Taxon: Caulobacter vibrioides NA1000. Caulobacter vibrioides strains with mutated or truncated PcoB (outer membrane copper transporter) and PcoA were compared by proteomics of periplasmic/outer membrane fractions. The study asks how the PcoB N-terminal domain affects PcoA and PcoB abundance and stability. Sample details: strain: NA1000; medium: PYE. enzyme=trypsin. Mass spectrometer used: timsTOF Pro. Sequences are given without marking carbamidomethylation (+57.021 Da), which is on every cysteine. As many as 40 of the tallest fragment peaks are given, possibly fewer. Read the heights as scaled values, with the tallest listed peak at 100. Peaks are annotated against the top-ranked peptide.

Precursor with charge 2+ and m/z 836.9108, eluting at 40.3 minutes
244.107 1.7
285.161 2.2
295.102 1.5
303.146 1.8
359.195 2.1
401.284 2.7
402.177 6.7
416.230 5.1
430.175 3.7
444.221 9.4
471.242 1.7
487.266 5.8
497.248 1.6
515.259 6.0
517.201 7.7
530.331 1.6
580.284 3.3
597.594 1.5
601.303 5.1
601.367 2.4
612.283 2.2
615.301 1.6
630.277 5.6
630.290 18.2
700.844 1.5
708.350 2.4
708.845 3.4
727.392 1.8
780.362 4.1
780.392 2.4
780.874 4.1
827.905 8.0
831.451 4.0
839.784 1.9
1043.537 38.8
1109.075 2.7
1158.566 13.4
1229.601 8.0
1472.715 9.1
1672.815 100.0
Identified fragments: 244.107 GW internal, 401.284 y(3), 402.177 SGWA internal, 416.230 y(7)^2, 430.175 GWAD internal, 444.221 b(4), 487.266 a(5), 497.248 b(5)-H2O, 515.259 b(5), 530.331 y(4), 601.367 y(5), 612.283 b(6)-H2O, 615.301 y(11)^2, 630.290 b(6), 708.350 y(12)^2, 780.362 y(14)^2, 827.905 precursor-H2O^2, 831.451 y(7), 1043.537 y(9), 1158.566 y(10), 1229.601 y(11), 1472.715 y(13), 1672.815 precursor
Best match: ISGWADPDETAEIIR [secure, 99%]
PTMs: none | Molecular formula: C73H113N19O26 | Theoretical neutral mass: 1671.8104 Da | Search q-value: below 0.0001 | Protein: Inorganic pyrophosphatase (ppa, Q9AC20) | Protein's organism: Caulobacter vibrioides | Neutral mass: 1671.807 Da